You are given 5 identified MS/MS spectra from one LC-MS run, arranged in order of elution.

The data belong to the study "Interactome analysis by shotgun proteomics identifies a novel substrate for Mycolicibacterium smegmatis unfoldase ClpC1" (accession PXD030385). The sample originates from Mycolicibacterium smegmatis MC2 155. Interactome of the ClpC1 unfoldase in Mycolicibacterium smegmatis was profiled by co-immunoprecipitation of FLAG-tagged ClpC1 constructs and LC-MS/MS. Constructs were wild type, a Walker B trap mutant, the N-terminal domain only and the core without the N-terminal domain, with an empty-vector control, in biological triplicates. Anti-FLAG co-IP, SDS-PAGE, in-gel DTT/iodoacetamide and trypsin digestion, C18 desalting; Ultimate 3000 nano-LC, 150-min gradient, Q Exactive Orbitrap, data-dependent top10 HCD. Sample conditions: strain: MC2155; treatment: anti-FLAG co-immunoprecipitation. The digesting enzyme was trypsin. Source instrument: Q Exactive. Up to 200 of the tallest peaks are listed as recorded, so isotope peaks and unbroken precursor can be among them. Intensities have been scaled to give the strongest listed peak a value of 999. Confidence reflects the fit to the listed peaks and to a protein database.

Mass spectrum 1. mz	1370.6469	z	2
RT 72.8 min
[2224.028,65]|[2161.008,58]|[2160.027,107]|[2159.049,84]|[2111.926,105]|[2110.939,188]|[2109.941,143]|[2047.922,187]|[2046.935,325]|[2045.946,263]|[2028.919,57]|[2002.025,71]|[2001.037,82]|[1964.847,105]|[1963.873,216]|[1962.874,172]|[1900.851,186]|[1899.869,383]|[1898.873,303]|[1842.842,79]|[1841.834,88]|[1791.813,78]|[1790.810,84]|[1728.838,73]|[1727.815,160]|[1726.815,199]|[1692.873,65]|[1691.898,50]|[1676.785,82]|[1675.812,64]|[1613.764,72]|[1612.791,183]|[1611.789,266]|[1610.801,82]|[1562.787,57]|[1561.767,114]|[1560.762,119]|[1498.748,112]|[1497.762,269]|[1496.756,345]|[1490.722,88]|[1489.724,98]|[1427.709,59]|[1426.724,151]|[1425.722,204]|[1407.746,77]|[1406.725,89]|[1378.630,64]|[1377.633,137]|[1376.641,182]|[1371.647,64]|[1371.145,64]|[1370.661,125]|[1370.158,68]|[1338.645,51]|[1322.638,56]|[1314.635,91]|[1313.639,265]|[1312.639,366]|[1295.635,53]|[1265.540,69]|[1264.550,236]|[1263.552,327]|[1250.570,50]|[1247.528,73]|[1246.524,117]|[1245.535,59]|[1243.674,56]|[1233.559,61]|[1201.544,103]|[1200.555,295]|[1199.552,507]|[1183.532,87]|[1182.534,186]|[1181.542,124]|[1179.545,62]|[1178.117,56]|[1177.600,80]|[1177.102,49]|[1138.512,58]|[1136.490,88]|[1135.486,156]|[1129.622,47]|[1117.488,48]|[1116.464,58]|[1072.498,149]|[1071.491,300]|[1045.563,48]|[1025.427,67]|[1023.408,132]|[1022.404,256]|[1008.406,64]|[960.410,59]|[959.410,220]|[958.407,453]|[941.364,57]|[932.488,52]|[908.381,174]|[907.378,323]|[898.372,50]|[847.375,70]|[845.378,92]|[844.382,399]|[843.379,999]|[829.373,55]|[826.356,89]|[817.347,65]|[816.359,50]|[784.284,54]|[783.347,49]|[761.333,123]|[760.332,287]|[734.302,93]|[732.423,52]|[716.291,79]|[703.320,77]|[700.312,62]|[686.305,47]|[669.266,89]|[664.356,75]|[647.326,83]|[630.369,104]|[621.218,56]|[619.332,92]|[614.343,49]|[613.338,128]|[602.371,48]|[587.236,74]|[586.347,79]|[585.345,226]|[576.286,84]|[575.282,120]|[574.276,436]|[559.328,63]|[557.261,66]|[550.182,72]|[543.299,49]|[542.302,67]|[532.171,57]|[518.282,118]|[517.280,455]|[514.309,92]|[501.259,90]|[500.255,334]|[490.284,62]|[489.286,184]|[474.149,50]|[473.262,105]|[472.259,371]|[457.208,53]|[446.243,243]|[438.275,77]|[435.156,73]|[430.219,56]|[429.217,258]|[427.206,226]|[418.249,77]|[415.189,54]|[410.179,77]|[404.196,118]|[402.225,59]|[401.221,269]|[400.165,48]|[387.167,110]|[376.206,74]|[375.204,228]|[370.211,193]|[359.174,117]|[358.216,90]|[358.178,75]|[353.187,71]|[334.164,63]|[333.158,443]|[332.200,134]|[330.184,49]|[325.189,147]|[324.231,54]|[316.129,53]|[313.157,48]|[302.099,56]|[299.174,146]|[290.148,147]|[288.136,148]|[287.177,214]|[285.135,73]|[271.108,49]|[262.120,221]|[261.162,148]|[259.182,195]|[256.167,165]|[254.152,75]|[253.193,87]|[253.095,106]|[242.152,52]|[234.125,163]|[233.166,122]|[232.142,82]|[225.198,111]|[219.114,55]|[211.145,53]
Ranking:
1) ALANFLFGDDDALIQIDM[Oxidation]GEFHDR with an M+1 precursor | 0.99
Mods: oxidation on M18
Share of listed intensity explained: 61%
Bonds covered: 17 of 23
Observed mass: 2739.279 Da (M+1 peak)
Residues whose order the peaks leave open: A1-A3, G8-D9, M18-G19, D23-R24
Peak identities: {"256.167": "b3", "290.148": "y2", "299.174": "internal LAN", "302.099": "internal DDA", "333.158": "internal ANF", "334.164": "internal ANF+i", "353.187": "b4-17", "370.211": "b4", "375.204": "internal NFL", "376.206": "internal NFL+i", "400.165": "internal FHD", "410.179": "y3-17", "427.206": "y3", "435.156": "internal FGDD", "446.243": "internal LANF", "489.286": "a5", "500.255": "b5-17", "501.259": "b5-17+i", "517.280": "b5", "518.282": "b5+i", "574.276": "y4", "575.282": "y4+i", "576.286": "y4+2i", "602.371": "a6", "613.338": "b6-17", "614.343": "b6-17+i", "630.369": "b6", "703.320": "y5", "843.379": "y7-64", "844.382": "y7-64+i", "845.378": "y7-64+2i", "907.378": "y7", "908.381": "y7+i", "958.407": "y8-64", "959.410": "y8-64+i", "960.410": "y8-64+2i", "1022.404": "y8", "1023.408": "y8+i", "1071.491": "y9-64", "1072.498": "y9-64+i", "1117.488": "y9-18", "1135.486": "y9", "1136.490": "y9+i", "1179.545": "b11", "1199.552": "y10-64", "1200.555": "y10-64+i", "1233.559": "b12-17", "1245.535": "y10-18", "1246.524": "y10-17", "1247.528": "y10-17+i", "1250.570": "b12", "1263.552": "y10", "1264.550": "y10+i", "1312.639": "y11-64", "1313.639": "y11-64+i", "1314.635": "y11-64+2i", "1376.641": "y11", "1377.633": "y11+i", "1378.630": "y11+2i", "1425.722": "y12-64", "1426.724": "y12-64+i", "1489.724": "y12", "1490.722": "y12+i", "1496.756": "y13-64", "1497.762": "y13-64+i", "1560.762": "y13", "1561.767": "y13+i", "1611.789": "y14-64", "1612.791": "y14-64+i", "1726.815": "y15-64", "1727.815": "y15-64+i", "1790.810": "y15", "1791.813": "y15+i", "1841.834": "y16-64", "1842.842": "y16-64+i", "1898.873": "y17-64", "1899.869": "y17-64+i", "1962.874": "y17", "1963.873": "y17+i", "2045.946": "y18-64", "2046.935": "y18-64+i", "2047.922": "y18-64+2i", "2109.941": "y18", "2110.939": "y18+i", "2111.926": "y18+2i"}

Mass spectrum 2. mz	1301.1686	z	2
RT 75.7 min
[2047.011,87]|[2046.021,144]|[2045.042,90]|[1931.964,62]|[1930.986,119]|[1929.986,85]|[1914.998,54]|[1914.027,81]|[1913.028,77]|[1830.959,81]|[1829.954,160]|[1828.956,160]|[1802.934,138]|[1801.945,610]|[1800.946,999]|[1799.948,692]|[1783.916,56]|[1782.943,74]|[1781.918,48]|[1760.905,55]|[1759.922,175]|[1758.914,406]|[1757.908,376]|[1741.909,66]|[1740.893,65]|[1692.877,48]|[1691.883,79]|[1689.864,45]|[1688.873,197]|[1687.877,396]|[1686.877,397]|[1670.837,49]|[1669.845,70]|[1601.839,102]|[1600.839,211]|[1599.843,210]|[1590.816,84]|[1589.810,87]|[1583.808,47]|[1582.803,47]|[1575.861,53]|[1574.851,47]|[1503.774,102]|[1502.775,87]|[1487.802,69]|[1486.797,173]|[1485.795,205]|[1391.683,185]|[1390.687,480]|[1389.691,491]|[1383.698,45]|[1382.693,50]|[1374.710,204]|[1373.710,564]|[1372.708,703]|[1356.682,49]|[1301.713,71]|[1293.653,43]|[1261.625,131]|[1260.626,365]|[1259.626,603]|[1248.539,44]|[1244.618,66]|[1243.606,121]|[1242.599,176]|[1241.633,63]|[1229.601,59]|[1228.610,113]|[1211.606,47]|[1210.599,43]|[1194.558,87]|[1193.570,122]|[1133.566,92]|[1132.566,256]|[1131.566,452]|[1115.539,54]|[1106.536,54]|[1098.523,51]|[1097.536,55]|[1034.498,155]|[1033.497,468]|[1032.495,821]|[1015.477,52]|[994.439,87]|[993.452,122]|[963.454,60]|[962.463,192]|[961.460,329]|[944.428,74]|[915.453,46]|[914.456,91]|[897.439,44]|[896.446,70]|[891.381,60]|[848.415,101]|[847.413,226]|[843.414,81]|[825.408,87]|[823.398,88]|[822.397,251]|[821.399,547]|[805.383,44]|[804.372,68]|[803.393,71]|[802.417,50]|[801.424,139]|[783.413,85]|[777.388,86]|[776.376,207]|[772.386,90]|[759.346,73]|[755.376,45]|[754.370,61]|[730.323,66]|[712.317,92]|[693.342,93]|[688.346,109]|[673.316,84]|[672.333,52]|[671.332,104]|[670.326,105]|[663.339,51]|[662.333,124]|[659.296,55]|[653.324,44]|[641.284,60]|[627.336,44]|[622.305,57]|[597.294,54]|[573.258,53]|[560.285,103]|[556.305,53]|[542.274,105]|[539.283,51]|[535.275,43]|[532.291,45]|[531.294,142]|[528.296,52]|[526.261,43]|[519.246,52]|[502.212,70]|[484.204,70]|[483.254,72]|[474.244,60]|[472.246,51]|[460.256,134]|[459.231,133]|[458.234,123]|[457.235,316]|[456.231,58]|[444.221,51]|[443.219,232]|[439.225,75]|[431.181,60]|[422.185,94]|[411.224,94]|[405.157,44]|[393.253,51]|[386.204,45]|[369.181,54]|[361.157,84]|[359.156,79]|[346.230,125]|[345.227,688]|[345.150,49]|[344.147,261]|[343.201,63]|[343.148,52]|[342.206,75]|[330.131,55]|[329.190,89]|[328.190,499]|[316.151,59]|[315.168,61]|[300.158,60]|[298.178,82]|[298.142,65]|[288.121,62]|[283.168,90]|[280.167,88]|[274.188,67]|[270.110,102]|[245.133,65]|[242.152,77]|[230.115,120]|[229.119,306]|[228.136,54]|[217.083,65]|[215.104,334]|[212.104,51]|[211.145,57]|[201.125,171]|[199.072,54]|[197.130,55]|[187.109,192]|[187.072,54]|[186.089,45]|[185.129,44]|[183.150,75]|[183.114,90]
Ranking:
1) LDLDVDTAASNIIQVANANMADAVR with an M+1 precursor | 0.99
Mods: none
Share of listed intensity explained: 60%
Bonds covered: 22 of 24
Observed mass: 2600.323 Da (M+1 peak)
Residues whose order the peaks leave open: L1-D2, V24-R25
Peak identities: {"186.089": "internal AN", "187.072": "internal AD", "187.109": "internal DV-28", "199.072": "internal DT-18", "201.125": "a2", "212.104": "internal AAS-18", "215.104": "internal DV", "217.083": "internal DT", "228.136": "internal NI", "229.119": "b2", "230.115": "internal AAS", "242.152": "internal IQ", "270.110": "internal DTA-18", "274.188": "y2", "288.121": "internal DTA", "298.142": "internal VDT-18", "315.168": "internal SNI", "316.151": "internal VDT", "328.190": "internal LDV", "330.131": "internal DVD", "342.206": "b3", "344.147": "internal DLD", "345.150": "internal DLD+i", "345.227": "y3", "346.230": "y3+i", "359.156": "internal DTAA", "386.204": "internal ASNI", "431.181": "internal DVDT", "439.225": "b4-18", "443.219": "internal DLDV", "444.221": "internal DLDV+i", "457.235": "b4", "458.234": "b4+i", "460.256": "y4", "531.294": "y5", "556.305": "b5", "653.324": "b6-18", "662.333": "y6", "663.339": "y6+i", "754.370": "b7-18", "755.376": "b7-18+i", "759.346": "y7-17", "772.386": "b7", "776.376": "y7", "825.408": "b8-18", "843.414": "b8", "847.413": "y8", "848.415": "y8+i", "896.446": "b9-18", "914.456": "b9", "915.453": "b9+i", "944.428": "y9-17", "961.460": "y9", "962.463": "y9+i", "1015.477": "y10-17", "1032.495": "y10", "1033.497": "y10+i", "1034.498": "y10+2i", "1115.539": "b11", "1131.566": "y11", "1132.566": "y11+i", "1133.566": "y11+2i", "1210.599": "b12-18", "1211.606": "b12-18+i", "1228.610": "b12", "1242.599": "y12-17", "1243.606": "y12-17+i", "1244.618": "y12-17+2i", "1259.626": "y12", "1260.626": "y12+i", "1261.625": "y12+2i", "1372.708": "y13", "1373.710": "y13+i", "1374.710": "y13+2i", "1485.795": "y14", "1486.797": "y14+i", "1487.802": "y14+2i", "1582.803": "y15-17", "1583.808": "y15-17+i", "1599.843": "y15", "1600.839": "y15+i", "1601.839": "y15+2i", "1669.845": "y16-17", "1670.837": "y16-17+i", "1686.877": "y16", "1687.877": "y16+i", "1688.873": "y16+2i", "1689.864": "y16+3i", "1740.893": "y17-17", "1741.909": "y17-17+i", "1757.908": "y17", "1758.914": "y17+i", "1759.922": "y17+2i", "1828.956": "y18", "1829.954": "y18+i", "1830.959": "y18+2i", "1929.986": "y19", "1930.986": "y19+i", "2045.042": "y20"}

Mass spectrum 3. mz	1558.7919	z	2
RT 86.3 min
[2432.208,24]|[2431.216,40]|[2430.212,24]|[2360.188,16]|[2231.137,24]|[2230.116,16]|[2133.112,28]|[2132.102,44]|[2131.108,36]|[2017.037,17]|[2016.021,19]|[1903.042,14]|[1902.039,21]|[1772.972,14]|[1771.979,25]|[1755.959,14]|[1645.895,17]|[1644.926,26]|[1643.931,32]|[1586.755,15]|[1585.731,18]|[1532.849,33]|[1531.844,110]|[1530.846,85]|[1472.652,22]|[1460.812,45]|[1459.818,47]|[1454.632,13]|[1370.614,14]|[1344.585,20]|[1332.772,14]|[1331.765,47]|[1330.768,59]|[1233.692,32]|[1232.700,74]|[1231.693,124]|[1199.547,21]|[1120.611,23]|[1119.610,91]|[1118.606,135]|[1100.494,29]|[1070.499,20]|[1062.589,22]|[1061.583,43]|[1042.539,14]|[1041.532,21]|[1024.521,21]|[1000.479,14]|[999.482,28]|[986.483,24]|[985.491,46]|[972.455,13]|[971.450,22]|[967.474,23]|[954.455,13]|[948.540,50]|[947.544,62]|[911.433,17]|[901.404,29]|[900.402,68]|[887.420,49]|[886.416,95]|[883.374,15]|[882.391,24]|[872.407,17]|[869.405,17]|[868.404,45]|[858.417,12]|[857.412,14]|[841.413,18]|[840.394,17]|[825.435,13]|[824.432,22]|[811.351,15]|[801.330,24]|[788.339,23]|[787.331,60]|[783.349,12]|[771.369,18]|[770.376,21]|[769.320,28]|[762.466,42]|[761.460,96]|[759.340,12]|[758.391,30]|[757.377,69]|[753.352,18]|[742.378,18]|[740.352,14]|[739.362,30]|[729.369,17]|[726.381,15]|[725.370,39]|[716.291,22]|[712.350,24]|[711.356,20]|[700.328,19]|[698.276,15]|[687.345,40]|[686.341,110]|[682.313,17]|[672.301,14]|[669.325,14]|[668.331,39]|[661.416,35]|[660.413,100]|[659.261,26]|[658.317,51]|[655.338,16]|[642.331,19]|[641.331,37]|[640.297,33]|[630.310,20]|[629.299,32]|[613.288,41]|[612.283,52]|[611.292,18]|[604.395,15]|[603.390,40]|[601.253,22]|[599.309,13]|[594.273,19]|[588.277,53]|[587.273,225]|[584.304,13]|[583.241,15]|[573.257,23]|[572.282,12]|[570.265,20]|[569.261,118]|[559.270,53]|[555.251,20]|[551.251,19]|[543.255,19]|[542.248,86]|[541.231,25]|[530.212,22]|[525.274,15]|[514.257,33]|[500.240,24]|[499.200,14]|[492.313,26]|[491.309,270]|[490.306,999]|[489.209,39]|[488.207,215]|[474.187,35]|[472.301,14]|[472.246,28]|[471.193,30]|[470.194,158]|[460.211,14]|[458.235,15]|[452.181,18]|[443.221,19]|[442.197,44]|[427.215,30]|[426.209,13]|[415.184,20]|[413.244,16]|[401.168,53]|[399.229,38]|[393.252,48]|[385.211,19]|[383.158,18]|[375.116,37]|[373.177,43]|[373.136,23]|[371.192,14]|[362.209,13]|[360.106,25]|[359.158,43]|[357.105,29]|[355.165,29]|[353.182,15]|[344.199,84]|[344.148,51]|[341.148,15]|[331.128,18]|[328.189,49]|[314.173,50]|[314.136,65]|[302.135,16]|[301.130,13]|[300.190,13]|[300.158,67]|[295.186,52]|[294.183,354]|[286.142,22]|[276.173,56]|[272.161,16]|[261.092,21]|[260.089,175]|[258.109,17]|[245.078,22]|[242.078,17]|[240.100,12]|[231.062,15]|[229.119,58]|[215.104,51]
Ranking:
1) SGDLDVVAEVDDEQIAEVLGNWTGIPVFK with an M+1 precursor | 0.99
Mods: none
Share of listed intensity explained: 70%
Bonds covered: 23 of 28
Observed mass: 3115.569 Da (M+1 peak)
Residues whose order the peaks leave open: S1-D3, D11-E13, F28-K29
Peak identities: {"215.104": "internal DV", "229.119": "internal DL", "231.062": "internal DD", "240.100": "internal EQ-18", "242.078": "b3-18", "245.078": "internal DE", "258.109": "internal EQ", "260.089": "b3", "261.092": "b3+i", "272.161": "internal TGI", "276.173": "y2-18", "286.142": "internal GDL", "294.183": "y2", "295.186": "y2+i", "300.158": "internal VAE", "301.130": "internal NW", "314.173": "internal DVV", "328.189": "internal LDV", "344.148": "internal DLD", "344.199": "internal PVF", "353.182": "internal EQI-18", "355.165": "b4-18", "360.106": "internal DDE", "371.192": "internal EQI", "373.136": "internal DEQ", "373.177": "b4", "385.211": "internal DVVA", "393.252": "y3", "399.229": "internal VVAE", "401.168": "internal GDLD", "413.244": "internal IAEV", "415.184": "internal AEVD", "470.194": "b5-18", "488.207": "b5", "489.209": "b5+i", "490.306": "y4", "491.309": "y4+i", "492.313": "y4+2i", "569.261": "b6-18", "570.265": "b6-18+i", "587.273": "b6", "588.277": "b6+i", "603.390": "y5", "604.395": "y5+i", "660.413": "y6", "661.416": "y6+i", "668.331": "b7-18", "686.341": "b7", "687.345": "b7+i", "739.362": "b8-18", "757.377": "b8", "761.460": "y7", "762.466": "y7+i", "868.404": "b9-18", "869.405": "b9-18+i", "886.416": "b9", "887.420": "b9+i", "947.544": "y8", "948.540": "y8+i", "967.474": "b10-18", "985.491": "b10", "1061.583": "y9", "1062.589": "y9+i", "1118.606": "y10", "1119.610": "y10+i", "1120.611": "y10+2i", "1231.693": "y11", "1232.700": "y11+i", "1330.768": "y12", "1331.765": "y12+i", "1332.772": "y12+2i", "1344.585": "b13", "1454.632": "b14-18", "1459.818": "y13", "1460.812": "y13+i", "1472.652": "b14", "1530.846": "y14", "1531.844": "y14+i", "1532.849": "y14+2i", "1585.731": "b15", "1643.931": "y15", "1644.926": "y15+i", "1771.979": "y16", "1772.972": "y16+i", "2131.108": "y19", "2132.102": "y19+i", "2133.112": "y19+2i", "2430.212": "y22", "2431.216": "y22+i", "2432.208": "y22+2i"}

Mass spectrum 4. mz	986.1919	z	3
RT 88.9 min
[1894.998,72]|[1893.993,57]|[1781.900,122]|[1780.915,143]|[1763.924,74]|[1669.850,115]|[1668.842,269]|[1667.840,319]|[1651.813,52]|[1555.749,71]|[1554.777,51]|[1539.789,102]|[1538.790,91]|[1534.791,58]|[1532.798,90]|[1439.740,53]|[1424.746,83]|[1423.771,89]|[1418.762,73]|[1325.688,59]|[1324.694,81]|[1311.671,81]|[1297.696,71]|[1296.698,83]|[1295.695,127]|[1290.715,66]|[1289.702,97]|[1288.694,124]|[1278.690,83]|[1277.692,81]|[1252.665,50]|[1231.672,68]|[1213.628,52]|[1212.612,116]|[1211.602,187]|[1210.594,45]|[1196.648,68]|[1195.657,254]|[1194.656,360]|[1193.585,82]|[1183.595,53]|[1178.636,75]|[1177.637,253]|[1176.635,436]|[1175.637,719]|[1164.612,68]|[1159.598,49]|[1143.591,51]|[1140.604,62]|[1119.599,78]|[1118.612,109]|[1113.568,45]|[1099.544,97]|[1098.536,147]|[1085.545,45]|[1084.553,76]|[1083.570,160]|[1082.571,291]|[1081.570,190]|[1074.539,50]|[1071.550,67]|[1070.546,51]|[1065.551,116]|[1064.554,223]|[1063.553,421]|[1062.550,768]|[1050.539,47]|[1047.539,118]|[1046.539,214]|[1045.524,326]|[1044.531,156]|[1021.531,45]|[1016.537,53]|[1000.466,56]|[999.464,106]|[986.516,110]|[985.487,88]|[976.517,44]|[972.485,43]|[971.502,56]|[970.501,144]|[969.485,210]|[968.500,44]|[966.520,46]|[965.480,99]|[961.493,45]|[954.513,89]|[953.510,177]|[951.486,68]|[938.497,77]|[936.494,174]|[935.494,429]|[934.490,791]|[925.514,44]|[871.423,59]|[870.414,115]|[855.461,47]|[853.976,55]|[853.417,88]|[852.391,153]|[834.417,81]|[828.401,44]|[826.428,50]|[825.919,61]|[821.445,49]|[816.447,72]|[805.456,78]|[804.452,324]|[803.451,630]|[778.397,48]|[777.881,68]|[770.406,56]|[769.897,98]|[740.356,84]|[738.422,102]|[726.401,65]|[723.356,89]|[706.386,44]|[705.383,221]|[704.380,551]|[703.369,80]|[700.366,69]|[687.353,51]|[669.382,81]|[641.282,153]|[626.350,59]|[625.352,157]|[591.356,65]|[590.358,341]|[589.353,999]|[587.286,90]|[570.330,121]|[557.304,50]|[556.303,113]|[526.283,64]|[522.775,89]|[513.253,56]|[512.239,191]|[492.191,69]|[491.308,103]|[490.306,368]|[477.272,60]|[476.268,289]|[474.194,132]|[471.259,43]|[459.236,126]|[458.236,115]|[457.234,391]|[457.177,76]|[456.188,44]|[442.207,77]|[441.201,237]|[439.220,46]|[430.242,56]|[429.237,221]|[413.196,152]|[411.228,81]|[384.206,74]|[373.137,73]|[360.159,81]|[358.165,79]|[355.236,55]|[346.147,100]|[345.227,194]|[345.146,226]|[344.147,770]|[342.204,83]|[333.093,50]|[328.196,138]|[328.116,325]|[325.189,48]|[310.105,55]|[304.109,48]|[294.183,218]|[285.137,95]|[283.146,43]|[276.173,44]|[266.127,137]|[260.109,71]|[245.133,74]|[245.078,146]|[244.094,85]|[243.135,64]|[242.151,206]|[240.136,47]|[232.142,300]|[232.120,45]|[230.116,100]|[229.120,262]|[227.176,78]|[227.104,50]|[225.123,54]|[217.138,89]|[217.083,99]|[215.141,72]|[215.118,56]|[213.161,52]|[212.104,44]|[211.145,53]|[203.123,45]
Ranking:
1) IDDIIVFHQLTQDEIIQMVDLMIGR with an M+1 precursor | 0.99
Mods: none
Share of listed intensity explained: 66%
Bonds covered: 21 of 24
Observed mass: 2955.554 Da (M+1 peak)
Residues whose order the peaks leave open: I1-D2, I5-V6, G24-R25
Peak identities: {"212.104": "internal TQ-18", "213.161": "internal IV", "215.118": "y2-17", "215.141": "internal LT", "217.083": "internal DE-28", "217.138": "internal LM-28", "225.123": "internal EI-18", "227.176": "internal II", "229.120": "b2", "230.116": "internal TQ", "232.142": "y2", "242.151": "internal QL", "243.135": "internal EI", "244.094": "internal QD", "245.078": "internal DE", "245.133": "internal LM", "260.109": "internal QM", "266.127": "internal HQ", "285.137": "internal FH", "328.196": "y3-17", "342.204": "internal DII", "344.147": "b3", "345.227": "y3", "346.147": "internal MVD", "355.236": "internal IIQ", "358.165": "internal DEI", "360.159": "internal DLM", "373.137": "internal QDE", "384.206": "internal VFH", "413.196": "internal FHQ", "429.237": "a4", "430.242": "a4+i", "439.220": "b4-18", "457.234": "b4", "458.236": "b4+i", "459.236": "y4-17", "471.259": "internal QLTQ", "476.268": "y4", "477.272": "y4+i", "522.775": "y9-18(2+)", "526.283": "internal FHQL", "589.353": "y5", "590.358": "y5+i", "591.356": "y5+2i", "669.382": "b6", "687.353": "y6-17", "703.369": "b12-18(2+)", "704.380": "y6", "705.383": "y6+i", "706.386": "y6+2i", "769.897": "b13(2+)", "770.406": "b13(2+)+i", "803.451": "y7", "804.452": "y7+i", "805.456": "y7+2i", "816.447": "b7", "825.919": "b14-17(2+)", "834.417": "b14(2+)", "925.514": "a8", "934.490": "y8", "935.494": "y8+i", "936.494": "y8+2i", "938.497": "b16-18(2+)", "953.510": "b8", "954.513": "b8+i", "1044.531": "y9-18", "1045.524": "y9-17", "1062.550": "y9", "1063.553": "y9+i", "1064.554": "y9+2i", "1065.551": "y9+3i", "1070.546": "y18(2+)", "1081.570": "b9", "1082.571": "b9+i", "1083.570": "b9+2i", "1175.637": "y10", "1176.635": "y10+i", "1177.637": "y10+2i", "1178.636": "y10+3i", "1194.656": "b10", "1195.657": "b10+i", "1277.692": "b11-18", "1278.690": "b11-17", "1295.695": "b11", "1296.698": "b11+i", "1297.696": "b11+2i", "1423.771": "b12", "1532.798": "y13", "1538.790": "b13", "1539.789": "b13+i", "1667.840": "b14", "1668.842": "b14+i", "1669.850": "b14+2i", "1780.915": "b15", "1893.993": "b16", "1894.998": "b16+i"}

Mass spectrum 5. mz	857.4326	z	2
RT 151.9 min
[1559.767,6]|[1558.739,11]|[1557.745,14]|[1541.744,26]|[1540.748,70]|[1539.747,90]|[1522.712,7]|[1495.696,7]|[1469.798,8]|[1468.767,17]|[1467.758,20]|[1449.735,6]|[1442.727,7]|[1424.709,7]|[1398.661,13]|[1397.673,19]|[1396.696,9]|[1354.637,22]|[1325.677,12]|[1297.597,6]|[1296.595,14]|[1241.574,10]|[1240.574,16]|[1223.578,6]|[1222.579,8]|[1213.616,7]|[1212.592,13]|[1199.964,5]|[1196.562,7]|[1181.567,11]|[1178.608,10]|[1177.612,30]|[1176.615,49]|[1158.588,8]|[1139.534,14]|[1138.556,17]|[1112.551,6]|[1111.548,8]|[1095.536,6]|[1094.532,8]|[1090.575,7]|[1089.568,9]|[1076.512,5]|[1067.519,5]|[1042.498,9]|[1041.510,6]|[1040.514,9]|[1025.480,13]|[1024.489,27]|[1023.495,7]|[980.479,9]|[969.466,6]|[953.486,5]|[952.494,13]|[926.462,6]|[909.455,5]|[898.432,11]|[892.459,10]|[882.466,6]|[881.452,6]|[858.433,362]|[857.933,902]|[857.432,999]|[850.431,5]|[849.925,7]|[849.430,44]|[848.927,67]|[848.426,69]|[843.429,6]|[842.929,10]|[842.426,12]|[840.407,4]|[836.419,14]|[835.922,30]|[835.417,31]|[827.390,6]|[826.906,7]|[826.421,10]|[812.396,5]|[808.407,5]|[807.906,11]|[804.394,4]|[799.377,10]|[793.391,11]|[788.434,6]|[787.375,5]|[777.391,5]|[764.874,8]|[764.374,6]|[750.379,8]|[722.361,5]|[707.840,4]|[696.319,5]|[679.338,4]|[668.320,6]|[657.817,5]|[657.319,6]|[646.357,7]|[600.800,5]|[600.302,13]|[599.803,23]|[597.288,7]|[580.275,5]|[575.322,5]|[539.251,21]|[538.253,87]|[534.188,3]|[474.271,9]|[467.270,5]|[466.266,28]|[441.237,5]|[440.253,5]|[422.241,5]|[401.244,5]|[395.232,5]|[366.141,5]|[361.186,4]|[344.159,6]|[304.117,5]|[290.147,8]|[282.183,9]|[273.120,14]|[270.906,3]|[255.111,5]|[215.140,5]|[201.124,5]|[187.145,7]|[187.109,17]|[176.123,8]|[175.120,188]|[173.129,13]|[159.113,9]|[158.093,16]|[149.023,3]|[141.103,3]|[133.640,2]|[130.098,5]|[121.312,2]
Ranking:
1) VSITDSAMVAAATLADR + a sodium ion in place of a proton (+21.982 Da) (site open) | 0.90
Observed mass: 1712.851 Da
Peak identities: {"158.093": "y1-17", "159.113": "a2", "173.129": "internal SI-28", "175.120": "y1", "176.123": "y1+i", "187.109": "b2", "187.145": "internal IT-28", "201.124": "internal SI", "215.140": "internal IT", "273.120": "y2-17", "282.183": "b3-18", "290.147": "y2", "344.159": "y3-17", "361.186": "y3", "401.244": "b4", "474.271": "y4", "538.253": "b5", "539.251": "b5+i", "575.322": "y5", "646.357": "y6", "657.319": "y13(2+)", "657.817": "y13(2+)+i", "696.319": "b7", "707.840": "y14(2+)", "764.374": "y15(2+)", "764.874": "y15(2+)+i", "788.434": "y8", "799.377": "y16-17(2+)", "807.906": "y16(2+)", "808.407": "y16(2+)+i", "848.426": "precursor-18(2+)", "848.927": "precursor-18(2+)+i", "849.430": "precursor-18(2+)+2i", "849.925": "precursor-18(2+)+3i", "857.432": "precursor(2+)", "857.933": "precursor(2+)+i", "858.433": "precursor(2+)+2i", "1089.568": "y11", "1090.575": "y11+i", "1111.548": "a12", "1112.551": "a12+i", "1139.534": "b12", "1158.588": "y12-18", "1176.615": "y12", "1177.612": "y12+i", "1178.608": "y12+2i", "1222.579": "b13-18", "1223.578": "b13-18+i", "1296.595": "y13-17", "1297.597": "y13-17+i", "1424.709": "b15", "1539.747": "b16", "1540.748": "b16+i", "1541.744": "b16+2i"}